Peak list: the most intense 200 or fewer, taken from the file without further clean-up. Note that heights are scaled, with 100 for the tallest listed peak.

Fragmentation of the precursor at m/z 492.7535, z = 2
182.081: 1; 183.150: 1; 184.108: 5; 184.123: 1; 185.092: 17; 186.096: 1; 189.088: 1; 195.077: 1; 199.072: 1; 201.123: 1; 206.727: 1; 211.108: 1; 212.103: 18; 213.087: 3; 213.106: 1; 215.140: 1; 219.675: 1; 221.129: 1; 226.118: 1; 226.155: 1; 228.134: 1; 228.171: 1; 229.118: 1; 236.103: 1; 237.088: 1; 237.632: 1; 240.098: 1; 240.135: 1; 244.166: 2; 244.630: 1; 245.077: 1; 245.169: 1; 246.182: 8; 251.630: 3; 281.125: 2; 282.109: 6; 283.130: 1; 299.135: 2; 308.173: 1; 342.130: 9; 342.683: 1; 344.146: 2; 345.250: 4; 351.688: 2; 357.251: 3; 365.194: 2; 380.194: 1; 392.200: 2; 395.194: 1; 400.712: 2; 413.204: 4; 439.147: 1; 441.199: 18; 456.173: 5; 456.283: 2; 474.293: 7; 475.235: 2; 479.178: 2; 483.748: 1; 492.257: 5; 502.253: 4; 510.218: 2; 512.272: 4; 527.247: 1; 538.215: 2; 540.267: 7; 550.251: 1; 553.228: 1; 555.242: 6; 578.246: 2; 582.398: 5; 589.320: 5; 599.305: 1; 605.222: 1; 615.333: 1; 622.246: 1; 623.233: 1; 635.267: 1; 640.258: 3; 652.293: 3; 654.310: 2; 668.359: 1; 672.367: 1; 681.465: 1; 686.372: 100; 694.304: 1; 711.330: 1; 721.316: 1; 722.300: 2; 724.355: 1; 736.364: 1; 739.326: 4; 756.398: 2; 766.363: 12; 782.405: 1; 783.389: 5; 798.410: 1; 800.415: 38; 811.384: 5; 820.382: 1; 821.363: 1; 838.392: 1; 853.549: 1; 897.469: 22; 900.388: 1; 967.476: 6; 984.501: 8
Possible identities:
  SPNPDEVVK [99%]
Modified residues: none
Calculated mass: 983.4924 Da
Error: +0.1 ppm
Explained intensity: 75%
Bonds covered: 8 of 8
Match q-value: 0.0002
Order not fixed by the main ion series: none
Fragment annotation: 686.372 y6, 800.415 y7, 897.469 y8, 212.103 int(PN), 441.199 int(PDEV), 185.092 b2, 342.130 int(PDE), 984.501 precursor, 246.182 y2, 540.267 int(PDEVV), 474.293 y4, 282.109 b3-17, 184.108 int(PN-28), 589.320 y5, 783.389 y7-17, 456.173 int(NPDE), 345.250 y3, 739.326 b7, 640.258 b6, 213.087 int(PD), 652.293 int(PNPDEV), 400.712 y7^2, 299.135 b3, 392.200 y7-17^2, 456.283 y4-18, 344.146 int(DEV), 722.300 b7-17, 281.125 b3-18, 483.748 precursor-18^2, 782.405 y7-18, 711.330 a7, 668.359 y6-18, 623.233 b6-17, 721.316 b7-18, 245.077 int(DE), 553.228 int(PNPDE), 228.171 y2-18, 201.123 int(EV-28), 838.392 b8, 229.118 int(EV), 820.382 b8-18, 622.246 b6-18, 211.108 int(EV-18), 821.363 b8-17, 186.096 b2 M+1, 213.106 int(PN) M+1

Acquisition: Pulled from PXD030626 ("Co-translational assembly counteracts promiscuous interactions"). Source species: Saccharomyces cerevisiae. Strep-Tactin affinity pull-down eluates reduced (TCEP), alkylated (IAA), S-trap tryptic digestion, OASIS desalting; nano-LC C18 (50 cm) 90 min gradient, data-dependent HCD on Orbitrap Fusion Lumos. The sample: material: affinity pull-down eluate. Digestion: trypsin. Data acquired on Orbitrap Fusion Lumos. Multiply charged fragments may be listed at their singly charged m/z, since the data were charge-deconvoluted.